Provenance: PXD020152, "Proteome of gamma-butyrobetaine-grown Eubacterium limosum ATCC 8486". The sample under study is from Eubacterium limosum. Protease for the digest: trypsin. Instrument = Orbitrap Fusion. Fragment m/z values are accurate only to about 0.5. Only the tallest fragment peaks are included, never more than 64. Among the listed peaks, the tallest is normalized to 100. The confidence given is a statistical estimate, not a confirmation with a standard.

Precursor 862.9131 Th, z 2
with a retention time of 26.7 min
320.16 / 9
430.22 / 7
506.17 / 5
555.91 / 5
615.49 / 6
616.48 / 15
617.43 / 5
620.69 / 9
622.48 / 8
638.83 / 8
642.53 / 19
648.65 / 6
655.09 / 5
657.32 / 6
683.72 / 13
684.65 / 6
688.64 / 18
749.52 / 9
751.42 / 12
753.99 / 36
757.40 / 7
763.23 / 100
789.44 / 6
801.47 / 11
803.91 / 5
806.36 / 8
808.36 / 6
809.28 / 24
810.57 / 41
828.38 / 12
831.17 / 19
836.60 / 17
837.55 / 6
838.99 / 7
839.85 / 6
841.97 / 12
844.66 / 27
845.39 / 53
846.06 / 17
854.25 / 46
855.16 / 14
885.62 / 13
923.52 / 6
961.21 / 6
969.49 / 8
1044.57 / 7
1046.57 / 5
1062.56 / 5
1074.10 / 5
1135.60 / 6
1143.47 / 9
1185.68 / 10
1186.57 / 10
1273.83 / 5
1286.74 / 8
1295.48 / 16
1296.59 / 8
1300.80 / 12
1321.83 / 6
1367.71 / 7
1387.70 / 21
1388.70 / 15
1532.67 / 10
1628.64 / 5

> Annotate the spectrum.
[(430.22, "y4"), (642.53, "y6 +LV"), (757.40, "y7 +D"), (885.62, "y8 +Q"), (1185.68, "y11 +GNE"), (1300.80, "y12 +D"), (1387.70, "y13 +S"), (763.23, "y14 2+ +H"), (1295.48, "b12"), (555.91, "y10-H2O 2+"), (753.99, "y14-H2O 2+"), (320.16, "b3-H2O"), (1532.67, "b15-H2O"), (854.25, "precursor-H2O 2+"), (1296.59, "b12 M+1"), (1388.70, "y13 M+1")]

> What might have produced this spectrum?
#1 AEHSDGNEQDLVAALR | firm, 99%